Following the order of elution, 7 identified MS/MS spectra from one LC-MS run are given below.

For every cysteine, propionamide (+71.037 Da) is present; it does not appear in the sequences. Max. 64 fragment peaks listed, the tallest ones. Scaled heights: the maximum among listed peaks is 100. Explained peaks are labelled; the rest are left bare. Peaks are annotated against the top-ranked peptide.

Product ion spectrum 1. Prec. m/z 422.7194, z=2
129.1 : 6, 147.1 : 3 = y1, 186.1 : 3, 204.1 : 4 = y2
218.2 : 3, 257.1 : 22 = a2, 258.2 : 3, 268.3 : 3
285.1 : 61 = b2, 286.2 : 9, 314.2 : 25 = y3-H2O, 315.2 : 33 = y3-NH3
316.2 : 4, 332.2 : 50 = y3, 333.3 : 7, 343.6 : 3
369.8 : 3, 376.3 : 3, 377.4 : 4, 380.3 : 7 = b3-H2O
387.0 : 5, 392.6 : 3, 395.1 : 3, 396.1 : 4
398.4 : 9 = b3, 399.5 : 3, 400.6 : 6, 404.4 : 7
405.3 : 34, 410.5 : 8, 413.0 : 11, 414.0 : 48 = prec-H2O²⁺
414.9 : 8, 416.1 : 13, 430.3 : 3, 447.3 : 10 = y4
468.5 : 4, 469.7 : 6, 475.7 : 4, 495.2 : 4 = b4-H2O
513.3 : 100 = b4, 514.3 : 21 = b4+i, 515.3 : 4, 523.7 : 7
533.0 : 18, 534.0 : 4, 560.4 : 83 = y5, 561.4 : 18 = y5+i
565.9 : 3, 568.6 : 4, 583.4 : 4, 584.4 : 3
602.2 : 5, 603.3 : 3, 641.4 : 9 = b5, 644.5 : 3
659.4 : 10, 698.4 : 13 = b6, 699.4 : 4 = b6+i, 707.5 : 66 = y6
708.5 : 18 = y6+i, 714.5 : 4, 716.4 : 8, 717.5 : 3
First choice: HFIDQGK (confident, 99%)
Modifications: none; Calculated mass: 843.4239 Da; Precursor mass error: +0.4 ppm; Share of listed intensity explained: 71%

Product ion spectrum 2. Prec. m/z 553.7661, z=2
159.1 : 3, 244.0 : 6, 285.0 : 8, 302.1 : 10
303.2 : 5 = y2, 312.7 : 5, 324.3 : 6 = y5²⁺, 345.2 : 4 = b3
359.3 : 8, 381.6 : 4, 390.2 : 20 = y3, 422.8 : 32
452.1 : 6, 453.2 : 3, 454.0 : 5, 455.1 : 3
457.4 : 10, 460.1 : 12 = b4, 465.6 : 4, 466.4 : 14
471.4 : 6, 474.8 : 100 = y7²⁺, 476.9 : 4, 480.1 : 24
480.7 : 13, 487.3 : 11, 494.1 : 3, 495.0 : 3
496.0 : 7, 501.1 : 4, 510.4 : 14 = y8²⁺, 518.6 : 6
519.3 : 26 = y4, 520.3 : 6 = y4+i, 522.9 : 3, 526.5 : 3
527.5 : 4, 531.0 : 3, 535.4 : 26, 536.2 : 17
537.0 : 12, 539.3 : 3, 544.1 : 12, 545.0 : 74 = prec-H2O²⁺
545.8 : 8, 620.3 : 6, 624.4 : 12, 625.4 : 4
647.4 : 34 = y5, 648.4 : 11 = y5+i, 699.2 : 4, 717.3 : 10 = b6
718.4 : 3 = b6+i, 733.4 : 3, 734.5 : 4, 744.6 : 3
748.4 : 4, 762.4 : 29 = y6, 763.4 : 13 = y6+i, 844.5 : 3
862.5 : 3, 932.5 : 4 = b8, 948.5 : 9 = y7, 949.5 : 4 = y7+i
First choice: SAWDKESQR (confident, 99%)
Modifications: none; Calculated mass: 1105.5152 Da; Precursor mass error: +2.2 ppm; Share of listed intensity explained: 53%

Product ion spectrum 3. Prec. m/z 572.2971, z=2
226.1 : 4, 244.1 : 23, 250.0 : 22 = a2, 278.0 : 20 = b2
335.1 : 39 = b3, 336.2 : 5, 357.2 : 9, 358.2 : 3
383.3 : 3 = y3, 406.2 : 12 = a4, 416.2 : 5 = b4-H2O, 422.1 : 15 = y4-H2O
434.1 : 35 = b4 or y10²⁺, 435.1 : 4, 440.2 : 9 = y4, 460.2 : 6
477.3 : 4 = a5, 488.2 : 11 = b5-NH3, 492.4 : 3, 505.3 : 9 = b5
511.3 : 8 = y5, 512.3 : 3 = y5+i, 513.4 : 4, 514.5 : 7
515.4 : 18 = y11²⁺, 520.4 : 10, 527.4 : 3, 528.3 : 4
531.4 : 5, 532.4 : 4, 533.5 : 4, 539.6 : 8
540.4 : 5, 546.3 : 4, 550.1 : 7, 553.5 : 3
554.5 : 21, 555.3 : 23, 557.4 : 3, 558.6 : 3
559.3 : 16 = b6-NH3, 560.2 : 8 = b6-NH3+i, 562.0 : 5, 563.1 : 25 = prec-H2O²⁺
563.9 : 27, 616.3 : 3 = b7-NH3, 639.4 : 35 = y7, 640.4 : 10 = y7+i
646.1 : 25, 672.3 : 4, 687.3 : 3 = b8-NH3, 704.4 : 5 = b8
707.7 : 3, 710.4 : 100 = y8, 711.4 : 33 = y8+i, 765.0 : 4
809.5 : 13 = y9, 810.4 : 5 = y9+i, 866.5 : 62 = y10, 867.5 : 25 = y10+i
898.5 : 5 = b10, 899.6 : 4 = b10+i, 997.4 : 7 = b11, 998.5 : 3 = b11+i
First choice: NYGVAAGAGHVK (confident, 99%)
Modifications: none; Calculated mass: 1142.5833 Da; Precursor mass error: -3.2 ppm; Share of listed intensity explained: 70%

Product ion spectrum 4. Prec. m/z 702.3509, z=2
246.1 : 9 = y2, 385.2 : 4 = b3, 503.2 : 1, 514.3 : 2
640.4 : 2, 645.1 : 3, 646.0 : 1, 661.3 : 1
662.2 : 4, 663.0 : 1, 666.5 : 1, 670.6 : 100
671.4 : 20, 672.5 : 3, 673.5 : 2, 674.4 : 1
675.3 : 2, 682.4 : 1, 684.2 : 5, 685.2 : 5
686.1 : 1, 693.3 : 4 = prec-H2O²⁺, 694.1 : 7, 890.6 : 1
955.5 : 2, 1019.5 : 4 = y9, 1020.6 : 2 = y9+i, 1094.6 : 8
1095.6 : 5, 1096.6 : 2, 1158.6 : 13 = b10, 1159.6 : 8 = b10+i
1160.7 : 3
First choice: RIDESVPM[Oxidation]VDAR (fairly confident, 90%)
Modifications: oxidation on M8; Calculated mass: 1402.6875 Da; Precursor mass error: -0.2 ppm; Share of listed intensity explained: 19%

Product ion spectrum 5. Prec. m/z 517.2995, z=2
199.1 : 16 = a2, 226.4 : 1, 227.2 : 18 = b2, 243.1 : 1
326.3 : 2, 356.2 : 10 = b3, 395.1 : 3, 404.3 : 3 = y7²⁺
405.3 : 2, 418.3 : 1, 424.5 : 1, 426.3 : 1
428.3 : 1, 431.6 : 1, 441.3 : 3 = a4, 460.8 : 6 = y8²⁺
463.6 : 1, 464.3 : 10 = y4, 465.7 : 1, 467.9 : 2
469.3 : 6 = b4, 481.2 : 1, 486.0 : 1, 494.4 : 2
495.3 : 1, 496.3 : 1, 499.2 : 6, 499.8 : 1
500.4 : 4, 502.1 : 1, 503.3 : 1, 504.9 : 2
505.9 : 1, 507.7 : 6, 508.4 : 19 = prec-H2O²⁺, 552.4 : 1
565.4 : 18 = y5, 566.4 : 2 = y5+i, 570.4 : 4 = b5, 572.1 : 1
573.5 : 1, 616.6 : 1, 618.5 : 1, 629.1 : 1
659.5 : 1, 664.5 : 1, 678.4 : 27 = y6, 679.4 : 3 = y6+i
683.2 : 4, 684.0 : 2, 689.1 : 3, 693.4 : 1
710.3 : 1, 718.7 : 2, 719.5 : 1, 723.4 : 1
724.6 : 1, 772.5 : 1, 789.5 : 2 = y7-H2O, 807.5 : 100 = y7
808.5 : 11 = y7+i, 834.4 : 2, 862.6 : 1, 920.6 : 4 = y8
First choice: LLEITPGYK (confident, 99%)
Modifications: none; Calculated mass: 1032.5855 Da; Precursor mass error: -1.1 ppm; Share of listed intensity explained: 77%

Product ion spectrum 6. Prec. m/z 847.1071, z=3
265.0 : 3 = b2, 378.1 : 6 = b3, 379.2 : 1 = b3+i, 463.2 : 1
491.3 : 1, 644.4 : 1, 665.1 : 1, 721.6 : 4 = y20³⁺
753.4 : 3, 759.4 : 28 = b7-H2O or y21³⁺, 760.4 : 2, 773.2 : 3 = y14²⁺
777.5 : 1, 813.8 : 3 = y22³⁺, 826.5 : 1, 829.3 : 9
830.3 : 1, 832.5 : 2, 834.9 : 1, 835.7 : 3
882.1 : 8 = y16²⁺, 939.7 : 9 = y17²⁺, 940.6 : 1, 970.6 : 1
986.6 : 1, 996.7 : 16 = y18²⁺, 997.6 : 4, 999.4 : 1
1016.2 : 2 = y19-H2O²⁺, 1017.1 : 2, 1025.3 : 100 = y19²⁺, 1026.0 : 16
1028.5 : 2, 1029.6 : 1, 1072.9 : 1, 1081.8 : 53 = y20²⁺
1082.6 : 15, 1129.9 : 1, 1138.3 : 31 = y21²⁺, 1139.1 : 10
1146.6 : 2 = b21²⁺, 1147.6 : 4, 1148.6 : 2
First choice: TYLIGNDAFQESDVTGITRPITK (fairly confident, 90%)
Modifications: none; Calculated mass: 2538.2966 Da; Precursor mass error: +1.1 ppm; Share of listed intensity explained: 75%

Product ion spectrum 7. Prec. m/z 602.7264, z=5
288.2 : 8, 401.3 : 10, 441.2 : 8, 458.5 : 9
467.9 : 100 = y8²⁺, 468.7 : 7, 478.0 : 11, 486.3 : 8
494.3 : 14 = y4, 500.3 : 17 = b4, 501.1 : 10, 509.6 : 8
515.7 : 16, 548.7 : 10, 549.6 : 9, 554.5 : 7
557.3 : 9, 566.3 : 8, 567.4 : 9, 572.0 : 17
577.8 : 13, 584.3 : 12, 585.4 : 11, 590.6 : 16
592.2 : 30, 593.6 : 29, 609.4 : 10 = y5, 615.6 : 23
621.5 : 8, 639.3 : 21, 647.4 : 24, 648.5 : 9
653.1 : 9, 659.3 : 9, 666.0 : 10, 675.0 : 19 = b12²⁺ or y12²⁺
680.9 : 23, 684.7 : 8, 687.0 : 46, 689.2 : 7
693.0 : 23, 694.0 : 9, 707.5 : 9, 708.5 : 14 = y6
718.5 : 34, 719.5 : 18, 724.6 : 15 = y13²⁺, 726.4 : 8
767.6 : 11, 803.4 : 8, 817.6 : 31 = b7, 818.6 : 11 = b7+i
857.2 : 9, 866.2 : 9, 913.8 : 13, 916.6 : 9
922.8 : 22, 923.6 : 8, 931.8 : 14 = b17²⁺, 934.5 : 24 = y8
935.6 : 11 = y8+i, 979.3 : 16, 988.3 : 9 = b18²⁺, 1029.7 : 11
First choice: EKEIVAFHEAGHTLVSLLTPEVDPLHK (confident, 99%)
Modifications: none; Calculated mass: 3008.5971 Da; Precursor mass error: -0.5 ppm; Share of listed intensity explained: 29%

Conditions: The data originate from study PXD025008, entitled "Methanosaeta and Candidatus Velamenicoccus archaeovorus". Conditions of this sample: run type: fraction series; organism: Methanosaeta and Candidatus Velamenicoccus archaeovorus (enrichment culture); material: cells; medium: methanogenic medium with limonene as carbon source; extract: 10 000 S pellet (10kS cells); fraction: gel slice 04. Proteolysis: trypsin. Setup: LTQ Orbitrap Velos, CID. The fragment scans are low resolution (about ±0.5 m/z).